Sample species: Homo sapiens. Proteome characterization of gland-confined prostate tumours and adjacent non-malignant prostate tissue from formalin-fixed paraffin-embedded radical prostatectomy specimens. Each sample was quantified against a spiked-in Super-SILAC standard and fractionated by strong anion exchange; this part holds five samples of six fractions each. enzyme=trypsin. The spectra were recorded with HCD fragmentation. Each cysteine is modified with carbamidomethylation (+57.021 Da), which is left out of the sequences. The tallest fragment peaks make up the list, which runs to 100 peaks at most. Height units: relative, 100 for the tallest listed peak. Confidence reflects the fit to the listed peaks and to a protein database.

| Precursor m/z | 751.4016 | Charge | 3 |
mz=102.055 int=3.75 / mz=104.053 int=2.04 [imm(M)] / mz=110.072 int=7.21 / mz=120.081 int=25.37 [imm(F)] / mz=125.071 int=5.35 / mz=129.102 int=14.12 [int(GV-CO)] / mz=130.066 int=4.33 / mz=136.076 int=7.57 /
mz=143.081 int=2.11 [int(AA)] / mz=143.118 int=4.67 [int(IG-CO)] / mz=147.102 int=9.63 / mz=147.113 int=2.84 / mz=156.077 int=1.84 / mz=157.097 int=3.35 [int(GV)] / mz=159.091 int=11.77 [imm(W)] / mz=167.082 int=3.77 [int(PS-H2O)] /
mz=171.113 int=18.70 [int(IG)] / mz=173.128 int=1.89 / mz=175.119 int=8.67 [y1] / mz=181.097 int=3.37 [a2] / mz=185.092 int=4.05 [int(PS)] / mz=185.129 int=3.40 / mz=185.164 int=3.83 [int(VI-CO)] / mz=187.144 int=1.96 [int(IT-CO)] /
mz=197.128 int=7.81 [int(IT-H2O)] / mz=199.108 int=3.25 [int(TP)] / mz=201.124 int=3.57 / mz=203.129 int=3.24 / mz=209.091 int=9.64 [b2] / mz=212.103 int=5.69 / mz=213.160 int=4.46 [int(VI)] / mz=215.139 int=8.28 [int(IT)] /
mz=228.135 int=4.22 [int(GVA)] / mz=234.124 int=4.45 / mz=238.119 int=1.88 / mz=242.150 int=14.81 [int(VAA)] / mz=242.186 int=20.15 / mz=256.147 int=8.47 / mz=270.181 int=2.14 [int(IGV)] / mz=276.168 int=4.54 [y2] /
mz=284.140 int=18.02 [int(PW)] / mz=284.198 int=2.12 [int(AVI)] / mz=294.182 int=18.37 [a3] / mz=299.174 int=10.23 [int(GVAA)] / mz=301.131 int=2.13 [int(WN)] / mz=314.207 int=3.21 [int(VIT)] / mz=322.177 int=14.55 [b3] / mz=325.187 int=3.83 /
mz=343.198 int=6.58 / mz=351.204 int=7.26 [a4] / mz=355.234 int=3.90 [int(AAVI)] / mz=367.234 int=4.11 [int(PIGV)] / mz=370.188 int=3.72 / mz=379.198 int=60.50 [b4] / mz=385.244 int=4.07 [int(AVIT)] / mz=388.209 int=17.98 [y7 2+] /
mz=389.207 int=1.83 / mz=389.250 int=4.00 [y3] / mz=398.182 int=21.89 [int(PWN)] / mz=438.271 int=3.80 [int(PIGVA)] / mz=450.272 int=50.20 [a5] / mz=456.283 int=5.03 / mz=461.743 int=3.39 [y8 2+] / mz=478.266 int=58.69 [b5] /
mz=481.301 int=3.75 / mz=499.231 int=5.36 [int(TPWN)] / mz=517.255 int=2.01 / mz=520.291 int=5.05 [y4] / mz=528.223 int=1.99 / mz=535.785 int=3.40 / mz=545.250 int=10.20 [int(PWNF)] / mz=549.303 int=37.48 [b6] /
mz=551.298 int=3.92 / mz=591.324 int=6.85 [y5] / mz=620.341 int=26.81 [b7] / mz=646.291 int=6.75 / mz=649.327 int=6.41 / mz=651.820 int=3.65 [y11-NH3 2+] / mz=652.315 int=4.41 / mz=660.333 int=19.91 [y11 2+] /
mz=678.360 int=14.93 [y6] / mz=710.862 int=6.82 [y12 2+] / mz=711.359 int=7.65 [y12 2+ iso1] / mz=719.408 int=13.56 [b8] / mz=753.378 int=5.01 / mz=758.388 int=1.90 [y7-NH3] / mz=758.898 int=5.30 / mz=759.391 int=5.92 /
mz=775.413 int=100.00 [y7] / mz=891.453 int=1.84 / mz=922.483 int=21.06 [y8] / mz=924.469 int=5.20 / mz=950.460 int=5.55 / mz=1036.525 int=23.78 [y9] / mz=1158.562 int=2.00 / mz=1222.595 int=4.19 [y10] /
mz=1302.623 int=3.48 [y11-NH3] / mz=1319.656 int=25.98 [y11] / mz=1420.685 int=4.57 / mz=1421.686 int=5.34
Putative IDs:
- [Gln->pyro-Glu]-QPIGVAAVITPWNFPSAMITR	0.99
Modifications: cyclisation to pyroglutamate on the N-terminus
Chemical formula: C105H162N26O27S
Calculated monoisotopic mass: 2251.1823 Da
Share of listed intensity explained: 81%
Backbone bonds with an ion: 19 of 20
From protein: Succinate-semialdehyde dehydrogenase, mitochondrial (ALDH5A1, P51649)
Residues whose order the peaks leave open: Q1-P2